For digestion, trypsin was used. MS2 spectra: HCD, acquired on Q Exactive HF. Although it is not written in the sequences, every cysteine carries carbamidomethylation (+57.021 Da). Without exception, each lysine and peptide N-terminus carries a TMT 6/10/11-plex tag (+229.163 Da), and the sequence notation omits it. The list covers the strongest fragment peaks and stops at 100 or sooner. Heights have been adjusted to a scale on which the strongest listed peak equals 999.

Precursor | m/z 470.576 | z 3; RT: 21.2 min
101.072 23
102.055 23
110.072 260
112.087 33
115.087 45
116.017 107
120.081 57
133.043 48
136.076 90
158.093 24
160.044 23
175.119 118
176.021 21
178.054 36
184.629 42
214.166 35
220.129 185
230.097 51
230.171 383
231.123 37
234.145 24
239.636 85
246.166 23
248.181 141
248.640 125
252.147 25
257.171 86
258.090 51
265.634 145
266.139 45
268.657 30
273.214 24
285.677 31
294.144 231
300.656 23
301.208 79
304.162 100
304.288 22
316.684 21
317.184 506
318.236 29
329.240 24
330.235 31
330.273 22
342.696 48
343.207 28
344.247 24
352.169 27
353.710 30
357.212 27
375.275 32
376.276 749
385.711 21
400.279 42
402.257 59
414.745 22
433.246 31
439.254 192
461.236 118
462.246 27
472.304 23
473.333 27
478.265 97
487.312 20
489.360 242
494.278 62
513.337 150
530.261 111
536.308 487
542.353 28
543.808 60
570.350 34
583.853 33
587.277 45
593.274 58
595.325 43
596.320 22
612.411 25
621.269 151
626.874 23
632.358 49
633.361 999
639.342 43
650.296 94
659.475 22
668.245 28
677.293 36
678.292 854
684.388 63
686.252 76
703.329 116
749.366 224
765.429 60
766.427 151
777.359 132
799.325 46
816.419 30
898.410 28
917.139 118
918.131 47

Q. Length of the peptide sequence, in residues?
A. Residues: 8.

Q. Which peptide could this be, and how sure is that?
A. ACCGVPCK
Match confidence: confident, 99%
Other contenders: none

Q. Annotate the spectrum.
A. 633.361 (y(3)) | 678.292 (b(4)) | 376.276 (y(1)) | 317.184 (y(3)^2) | 536.308 (y(2)) | 230.171 (whole tag) | 749.366 (a(5)) | 621.269 (b(3)) | 777.359 (b(5)) | 461.236 (b(2)) | 650.296 (a(4)) | 301.208 (b(1)) | 593.274 (a(3)) | 258.090 (PC internal) | 230.097 (PC-CO internal) | 133.043 (immonium C(cam)) | 433.246 (a(2)) | 268.657 (y(2)^2) | 273.214 (a(1))

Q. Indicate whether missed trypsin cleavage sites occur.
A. None were missed.

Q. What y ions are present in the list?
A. y1, y2 and y3.

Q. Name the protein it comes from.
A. Collagen alpha-3(VI) chain (Col6a3, A0A8I6AHL9), residues 2025 to 2032; it is shared, with other genes numbering 1.

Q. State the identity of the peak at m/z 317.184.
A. m/z 317.184 represents y(3)^2, namely the last 3 residues (PCK), charge 2+.